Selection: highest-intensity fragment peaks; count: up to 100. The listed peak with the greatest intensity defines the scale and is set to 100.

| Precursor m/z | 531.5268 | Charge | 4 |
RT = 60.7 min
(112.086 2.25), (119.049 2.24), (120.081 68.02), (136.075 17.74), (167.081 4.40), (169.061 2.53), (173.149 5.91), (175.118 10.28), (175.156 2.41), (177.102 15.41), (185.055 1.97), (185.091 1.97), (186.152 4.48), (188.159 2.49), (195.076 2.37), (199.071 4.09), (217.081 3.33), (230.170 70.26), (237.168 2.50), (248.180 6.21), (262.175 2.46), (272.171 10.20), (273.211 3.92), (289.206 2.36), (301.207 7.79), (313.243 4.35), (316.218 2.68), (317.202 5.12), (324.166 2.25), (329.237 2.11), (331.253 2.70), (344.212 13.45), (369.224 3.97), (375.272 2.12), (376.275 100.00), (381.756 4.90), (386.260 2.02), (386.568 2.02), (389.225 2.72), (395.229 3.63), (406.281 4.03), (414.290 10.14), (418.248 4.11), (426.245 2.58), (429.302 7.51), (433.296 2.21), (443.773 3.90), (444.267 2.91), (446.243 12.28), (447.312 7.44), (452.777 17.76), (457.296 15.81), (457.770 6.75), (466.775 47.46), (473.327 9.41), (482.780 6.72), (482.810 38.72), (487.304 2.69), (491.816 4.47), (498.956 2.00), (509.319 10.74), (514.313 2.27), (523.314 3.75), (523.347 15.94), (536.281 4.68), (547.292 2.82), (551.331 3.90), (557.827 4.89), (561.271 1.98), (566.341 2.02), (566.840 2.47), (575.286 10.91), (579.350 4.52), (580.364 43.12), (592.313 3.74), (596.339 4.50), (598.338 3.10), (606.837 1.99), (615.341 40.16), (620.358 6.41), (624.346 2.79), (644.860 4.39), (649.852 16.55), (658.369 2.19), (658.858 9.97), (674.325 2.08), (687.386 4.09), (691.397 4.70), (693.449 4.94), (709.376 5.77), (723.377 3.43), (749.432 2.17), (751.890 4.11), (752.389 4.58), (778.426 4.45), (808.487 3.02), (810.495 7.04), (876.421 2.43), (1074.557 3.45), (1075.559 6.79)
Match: (tmt)-SEEK(tmt)IS(ph)DSEGFK(tmt)
Conf.: 90%
Alternatives: (tmt)-SEEK(tmt)ISDS(ph)EGFK(tmt), 10%
Same sequence; the site is what is uncertain.
Calculated monoisotopic mass: 2122.0804 Da; Matched intensity: 54%; Species: Homo sapiens; Observed mass: 2122.078 Da
Peak labels (top candidate):
120.081  imm(F)
199.071  internal SE-H2O
217.081  internal SE
230.170  tag ion
262.175  y2 2+
289.206  a1
317.202  b1
376.275  y1
418.248  a2
446.243  b2
457.770  b4-H2O 2+
466.775  b4 2+
487.304  internal EK(tmt)
514.313  b5-H2O 2+
523.314  b5 2+
523.347  y2
547.292  a3
557.827  b6-H3PO4 2+
575.286  b3
580.364  y3
615.341  b7-H3PO4 2+
658.858  b8-H3PO4 2+
691.397  y4-H2O
723.377  b9-H3PO4 2+
751.890  b10-H3PO4 2+
752.389  b10-H3PO4 2+ isotope
778.426  y5-H2O

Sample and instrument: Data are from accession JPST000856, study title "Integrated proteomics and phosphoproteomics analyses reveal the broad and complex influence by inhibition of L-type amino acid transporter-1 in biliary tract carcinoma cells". The specimen is from Homo sapiens. The sample: strain: HuCCT1; material: biliary tract cancer cells; extract: IMAC phosphopeptide enrichment. Digest: trypsin. Run on Q Exactive.